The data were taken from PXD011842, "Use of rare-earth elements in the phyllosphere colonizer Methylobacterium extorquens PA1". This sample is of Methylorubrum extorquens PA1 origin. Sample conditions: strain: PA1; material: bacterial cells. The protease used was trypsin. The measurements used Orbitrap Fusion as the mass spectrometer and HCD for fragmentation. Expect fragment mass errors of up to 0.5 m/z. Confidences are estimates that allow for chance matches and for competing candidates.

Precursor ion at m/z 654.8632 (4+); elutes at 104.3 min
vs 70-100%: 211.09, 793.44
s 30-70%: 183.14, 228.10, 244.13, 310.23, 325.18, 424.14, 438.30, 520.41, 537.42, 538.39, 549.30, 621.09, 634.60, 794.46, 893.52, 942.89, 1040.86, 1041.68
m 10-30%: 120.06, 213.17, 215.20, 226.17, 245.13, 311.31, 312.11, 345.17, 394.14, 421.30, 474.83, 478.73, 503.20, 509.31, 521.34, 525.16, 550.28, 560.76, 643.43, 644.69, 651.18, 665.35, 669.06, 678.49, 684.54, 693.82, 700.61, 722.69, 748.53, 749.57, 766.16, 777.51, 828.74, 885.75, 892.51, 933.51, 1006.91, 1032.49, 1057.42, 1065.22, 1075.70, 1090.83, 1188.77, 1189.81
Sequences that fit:
- INPLVPVDLVIDHSVIVDEFGTPK - 0.99
Calculated mass: 2615.4211 Da
Share of listed intensity explained: 44%
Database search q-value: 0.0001
Peak identities:
244.13 → y2
345.17 → y3
549.30 → y5
678.49 → y6
793.44 → y7
892.51 → y8
722.69 → y13^2
828.74 → y15^2
942.89 → y17^2
1040.86 → y19^2
228.10 → b2
325.18 → b3
438.30 → b4
537.42 → b5
226.17 → y2-H2O
211.09 → b2-NH3
421.30 → b4-NH3
933.51 → y17-H2O^2 or a9
120.06 → imm F
550.28 → y5+i
794.46 → y7+i